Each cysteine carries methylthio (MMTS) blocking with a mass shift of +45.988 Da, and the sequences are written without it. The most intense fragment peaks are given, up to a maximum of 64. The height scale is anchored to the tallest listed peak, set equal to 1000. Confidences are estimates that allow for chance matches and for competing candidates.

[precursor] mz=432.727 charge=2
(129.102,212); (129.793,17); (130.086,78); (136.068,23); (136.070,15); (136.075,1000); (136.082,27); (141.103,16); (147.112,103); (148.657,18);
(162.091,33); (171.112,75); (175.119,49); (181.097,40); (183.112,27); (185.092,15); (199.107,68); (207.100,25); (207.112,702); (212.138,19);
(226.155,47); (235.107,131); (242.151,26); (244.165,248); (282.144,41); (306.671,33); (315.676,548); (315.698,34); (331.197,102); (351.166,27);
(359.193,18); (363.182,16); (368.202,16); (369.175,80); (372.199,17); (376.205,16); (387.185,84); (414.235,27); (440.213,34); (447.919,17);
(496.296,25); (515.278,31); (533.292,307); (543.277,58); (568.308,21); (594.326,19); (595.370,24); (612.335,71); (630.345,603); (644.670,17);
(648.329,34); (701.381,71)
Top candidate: YAPTTSPK (almost certain, 99%)
Modified residues: none
Calculated mass: 863.4389 Da
Bonds covered: 6 of 7
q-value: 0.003
From protein: Glutathione peroxidase (AXG93_146s1130, A0A176W7S3)
Residues: 154-161
Organism: Marchantia polymorpha
What each peak is: 136.075 immonium Y, 207.112 a2, 630.345 y6, 315.676 y6(2+), 533.292 y5, 244.165 y2, 129.102 y1-18, 235.107 b2, 147.112 y1, 331.197 y3, 387.185 int(PTTS), 130.086 y1-17, 171.112 int(PT-28), 612.335 y6-18, 701.381 y7, 199.107 int(PT), 226.155 y2-18, 181.097 int(PT-18), 306.671 y6-18(2+), 515.278 y5-18, 414.235 y4-18, 185.092 int(SP)

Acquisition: Organism: Marchantia polymorpha. Digestion was done with trypsin. Spectra were recorded on Orbitrap Exploris 480 using HCD fragmentation.